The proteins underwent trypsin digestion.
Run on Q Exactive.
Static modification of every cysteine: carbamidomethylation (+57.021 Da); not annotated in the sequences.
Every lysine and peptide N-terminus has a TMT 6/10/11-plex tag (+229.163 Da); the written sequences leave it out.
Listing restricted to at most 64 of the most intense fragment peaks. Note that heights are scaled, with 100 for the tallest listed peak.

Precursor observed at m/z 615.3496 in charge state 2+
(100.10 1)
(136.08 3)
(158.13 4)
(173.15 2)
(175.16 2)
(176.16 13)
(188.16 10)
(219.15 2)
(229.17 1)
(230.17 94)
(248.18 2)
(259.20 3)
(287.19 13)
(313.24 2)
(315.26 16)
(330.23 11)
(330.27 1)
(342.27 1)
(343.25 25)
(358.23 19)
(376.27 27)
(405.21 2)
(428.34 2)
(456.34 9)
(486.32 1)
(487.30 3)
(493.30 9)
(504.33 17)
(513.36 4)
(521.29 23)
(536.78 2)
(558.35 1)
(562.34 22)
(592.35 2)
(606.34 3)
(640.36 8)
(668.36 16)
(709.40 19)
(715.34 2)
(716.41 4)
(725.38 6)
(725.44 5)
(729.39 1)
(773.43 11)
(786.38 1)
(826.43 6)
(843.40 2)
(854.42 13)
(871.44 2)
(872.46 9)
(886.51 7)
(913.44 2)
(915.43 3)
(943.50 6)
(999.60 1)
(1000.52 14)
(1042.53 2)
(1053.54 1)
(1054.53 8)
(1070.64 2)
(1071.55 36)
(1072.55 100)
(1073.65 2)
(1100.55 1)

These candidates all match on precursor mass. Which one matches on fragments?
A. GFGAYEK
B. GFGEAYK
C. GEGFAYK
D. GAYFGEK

GAYFGEK (D). How many b and y ions match? 5 for A, 4 for B, 4 for C and 11 for D.

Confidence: very high, 99%
Assigned peaks:
| m/z | ion |
|---|---|
| 230.17 | cleaved tag |
| 376.27 | y1 |
| 521.29 | b3 |
| 562.34 | y3 |
| 358.23 | b2 |
| 709.40 | y4 |
| 668.36 | b4 |
| 854.42 | b6 |
| 287.19 | b1 |
| 330.23 | a2 |
| 493.30 | a3 |
| 872.46 | y5 |
| 640.36 | a4 |
| 826.43 | a6 |
| 725.38 | b5 |
| 943.50 | y6 |
| 259.20 | a1 |
| 487.30 | y2-18 |
| 606.34 | p-18(2+) |
| 136.08 | immonium Y |